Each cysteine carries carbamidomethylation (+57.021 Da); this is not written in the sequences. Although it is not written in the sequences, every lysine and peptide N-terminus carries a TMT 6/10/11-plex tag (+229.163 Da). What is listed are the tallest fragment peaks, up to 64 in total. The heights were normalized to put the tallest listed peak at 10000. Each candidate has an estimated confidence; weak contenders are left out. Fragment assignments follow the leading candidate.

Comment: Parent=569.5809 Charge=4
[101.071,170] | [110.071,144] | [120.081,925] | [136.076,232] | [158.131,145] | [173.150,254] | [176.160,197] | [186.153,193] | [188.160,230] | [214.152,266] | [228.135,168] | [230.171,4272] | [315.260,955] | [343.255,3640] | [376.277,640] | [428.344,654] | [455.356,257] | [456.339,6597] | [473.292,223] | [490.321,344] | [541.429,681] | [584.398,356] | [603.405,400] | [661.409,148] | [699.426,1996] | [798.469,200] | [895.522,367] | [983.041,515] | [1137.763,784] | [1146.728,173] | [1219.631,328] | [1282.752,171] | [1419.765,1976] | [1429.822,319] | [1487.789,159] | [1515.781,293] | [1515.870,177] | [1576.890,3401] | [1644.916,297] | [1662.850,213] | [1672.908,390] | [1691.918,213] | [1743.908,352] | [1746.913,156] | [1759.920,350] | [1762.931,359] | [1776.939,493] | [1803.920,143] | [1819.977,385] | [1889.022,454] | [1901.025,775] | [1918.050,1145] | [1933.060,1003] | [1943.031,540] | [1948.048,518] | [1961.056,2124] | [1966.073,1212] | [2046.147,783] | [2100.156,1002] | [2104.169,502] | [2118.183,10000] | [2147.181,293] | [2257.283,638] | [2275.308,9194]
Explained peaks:
- 376.277: y1
- 490.321: y2
- 603.405: y3
- 1282.752: y7
- 1429.822: y8
- 1576.890: y9
- 1691.918: y10
- 1819.977: y11
- 1933.060: y12
- 343.255: b1
- 456.339: b2
- 584.398: b3
- 699.426: b4
- 1672.908: b10
- 473.292: y2-17
- 315.260: a1
- 428.344: a2
- 1644.916: a10
- 2275.308: precursor
- 101.071: Imm-Q
- 120.081: Imm-F
- 230.171: intact tag
Call: LLQDFFNGKELNK plus a sodium ion in place of a proton (+21.982 Da), site not determined - high, 90%

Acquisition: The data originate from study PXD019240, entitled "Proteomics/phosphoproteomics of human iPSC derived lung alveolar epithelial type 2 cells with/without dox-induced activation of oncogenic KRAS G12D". Source species: Homo sapiens. The protein sample was treated with trypsin for digestion. Acquired on Q Exactive HF-X. These are deconvoluted peaks, so an ion of higher charge, the precursor included, can appear at its 1+ m/z.